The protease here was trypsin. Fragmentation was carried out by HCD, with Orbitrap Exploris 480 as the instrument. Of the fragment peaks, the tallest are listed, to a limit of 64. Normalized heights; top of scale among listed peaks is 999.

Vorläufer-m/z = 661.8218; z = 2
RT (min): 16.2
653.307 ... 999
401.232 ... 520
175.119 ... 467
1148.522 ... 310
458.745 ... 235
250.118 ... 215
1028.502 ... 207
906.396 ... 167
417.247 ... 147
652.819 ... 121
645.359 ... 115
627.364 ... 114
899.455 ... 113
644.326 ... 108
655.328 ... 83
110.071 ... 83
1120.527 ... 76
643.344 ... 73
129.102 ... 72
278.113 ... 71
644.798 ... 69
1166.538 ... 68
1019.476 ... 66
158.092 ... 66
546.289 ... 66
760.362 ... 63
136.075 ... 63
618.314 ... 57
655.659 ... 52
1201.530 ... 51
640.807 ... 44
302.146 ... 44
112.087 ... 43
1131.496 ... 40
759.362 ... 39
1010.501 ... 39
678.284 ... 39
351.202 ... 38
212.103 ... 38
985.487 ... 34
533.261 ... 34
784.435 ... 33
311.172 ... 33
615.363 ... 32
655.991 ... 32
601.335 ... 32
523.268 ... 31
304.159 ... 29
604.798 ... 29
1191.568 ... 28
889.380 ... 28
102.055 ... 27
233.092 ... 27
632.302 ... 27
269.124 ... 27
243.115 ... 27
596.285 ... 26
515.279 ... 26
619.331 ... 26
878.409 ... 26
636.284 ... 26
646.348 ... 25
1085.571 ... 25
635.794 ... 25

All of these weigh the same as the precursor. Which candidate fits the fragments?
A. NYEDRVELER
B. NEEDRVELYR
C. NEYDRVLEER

A
b and y ions matched: 14 for A, 3 for B and 10 for C.

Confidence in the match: 99%
Assigned peaks: {"Imm-E": 102.055, "Imm-R-NH3": 112.087, "Imm-Y": 136.075, "y1-NH3": 158.092, "y1": 175.119, "a2": 250.118, "b2": 278.113, "y2": 304.159, "y6^2": 401.232, "y3": 417.247, "y7^2": 458.745, "y8^2": 523.268, "y4": 546.289, "y9-NH3^2": 596.285, "y9^2": 604.798, "y5": 645.359, "parent-H2O^2": 652.819, "parent-NH3^2": 653.307, "b5": 678.284, "y6-NH3": 784.435, "y7-NH3": 899.455, "b7": 906.396, "b8": 1019.476, "y8-NH3": 1028.502, "a9": 1120.527, "b9-NH3": 1131.496, "b9": 1148.522, "y9-NH3": 1191.568}